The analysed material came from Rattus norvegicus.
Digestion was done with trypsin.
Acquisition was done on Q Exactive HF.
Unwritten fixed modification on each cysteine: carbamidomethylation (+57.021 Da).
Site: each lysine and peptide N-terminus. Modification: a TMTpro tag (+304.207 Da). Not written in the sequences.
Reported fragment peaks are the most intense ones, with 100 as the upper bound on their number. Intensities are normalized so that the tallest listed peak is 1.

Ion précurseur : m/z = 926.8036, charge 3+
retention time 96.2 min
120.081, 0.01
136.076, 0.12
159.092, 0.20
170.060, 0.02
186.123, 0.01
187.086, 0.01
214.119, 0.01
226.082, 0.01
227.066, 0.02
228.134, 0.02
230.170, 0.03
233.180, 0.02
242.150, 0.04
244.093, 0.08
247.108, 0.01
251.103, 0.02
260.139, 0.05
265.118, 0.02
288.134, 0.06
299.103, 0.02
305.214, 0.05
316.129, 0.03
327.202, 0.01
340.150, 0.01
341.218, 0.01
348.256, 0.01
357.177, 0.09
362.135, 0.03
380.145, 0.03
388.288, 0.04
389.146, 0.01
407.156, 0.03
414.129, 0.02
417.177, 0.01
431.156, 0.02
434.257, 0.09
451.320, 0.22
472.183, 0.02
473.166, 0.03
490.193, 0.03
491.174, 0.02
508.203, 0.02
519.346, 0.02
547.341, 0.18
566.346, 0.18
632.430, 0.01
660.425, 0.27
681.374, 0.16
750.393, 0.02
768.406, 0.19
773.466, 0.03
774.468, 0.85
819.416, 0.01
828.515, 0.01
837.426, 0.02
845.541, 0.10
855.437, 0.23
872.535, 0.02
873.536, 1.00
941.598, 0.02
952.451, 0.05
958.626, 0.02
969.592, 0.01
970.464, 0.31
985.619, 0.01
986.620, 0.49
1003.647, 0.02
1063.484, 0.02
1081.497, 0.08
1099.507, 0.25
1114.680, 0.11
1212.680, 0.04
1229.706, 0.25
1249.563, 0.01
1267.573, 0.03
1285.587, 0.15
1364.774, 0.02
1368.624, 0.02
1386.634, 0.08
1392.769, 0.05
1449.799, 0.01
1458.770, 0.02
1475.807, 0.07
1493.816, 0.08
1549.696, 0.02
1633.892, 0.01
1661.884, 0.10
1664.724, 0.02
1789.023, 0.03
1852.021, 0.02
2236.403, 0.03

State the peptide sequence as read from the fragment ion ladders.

Taking the precursor at m/z 926.8036 with its charge of 3+, we get a neutral mass of 2777.389 Da.

From a start of water plus a proton (19.018), the y ions read from the C-terminal end:
y1 451.320: +432.302 = K(+304.21)
y2 566.346: +115.026 = D
y3 681.374: +115.028 = D
y4 768.406: +87.032 = S
y5 855.437: +87.031 = S
y6 970.464: +115.027 = D
y7 1099.507: +129.043 = E
y8 1285.587: +186.080 = W
y9 1386.634: +101.047 = T
y10 1549.696: +163.062 = Y
y11 1664.724: +115.028 = D
The gap from the last y ion to the whole peptide (MH+) is 1113.67, which corresponds to a stretch of undetermined residues

b ions read from the N-terminal end; the starting point is a proton (1.007):
b1 434.257: +433.250 = E with the terminal +304.21
b2 547.341: +113.084 = L/I
b3 660.425: +113.084 = L/I
b4 774.468: +114.043 = N
b5 873.536: +99.068 = V
b6 986.620: +113.084 = L/I
b7 1114.680: +128.060 = Q
b8 1229.706: +115.026 = D
b9 1392.769: +163.063 = Y
b10 1493.816: +101.047 = T

The matched sequence, ELLNVIQDYTWEDSSDDK, has a theoretical mass of 2777.389 Da. Note that the steps do not separate L from I.

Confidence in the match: 99%
Annotated peaks: 873.536 b(5) | 774.468 b(4) | 986.620 b(6) | 970.464 y(6) | 660.425 b(3) | 1099.507 y(7) | 1229.706 b(8) | 855.437 y(5) | 451.320 y(1) | 159.092 imm. W | 768.406 y(4) | 547.341 b(2) | 566.346 y(2) | 681.374 y(3) | 1285.587 y(8) | 136.076 imm. Y | 1114.680 b(7) | 1661.884 b(11)-H2O | 845.541 a(5) | 434.257 b(1) | 357.177 int. IQD | 1081.497 y(7)-H2O | 1386.634 y(9) | 1493.816 b(10) | 244.093 int. QD | 1475.807 b(10)-H2O | 288.134 int. TW | 1392.769 b(9) | 952.451 y(6)-H2O | 305.214 whole tag | 260.139 int. TW-CO | 242.150 int. IQ | 1212.680 b(8)-NH3 | 362.135 int. DYT-H2O | 316.129 int. WE | 1267.573 y(8)-H2O | 380.145 int. DYT | 407.156 int. QDY | 837.426 y(5)-H2O | 228.134 int. LN | 265.118 int. YT | 958.626 a(6) | 508.203 int. QDYT | 431.156 int. WED | 750.393 y(4)-H2O | 1549.696 y(10) | 1664.724 y(11) | 1364.774 a(9) | 519.346 a(2) | 1368.624 y(9)-H2O | 186.123 int. NV-CO | 632.430 a(3) | 969.592 b(6)-NH3 | 247.108 int. YT-H2O | 341.218 int. LLN | 214.119 int. NV | 417.177 int. TWE | 327.202 int. LNV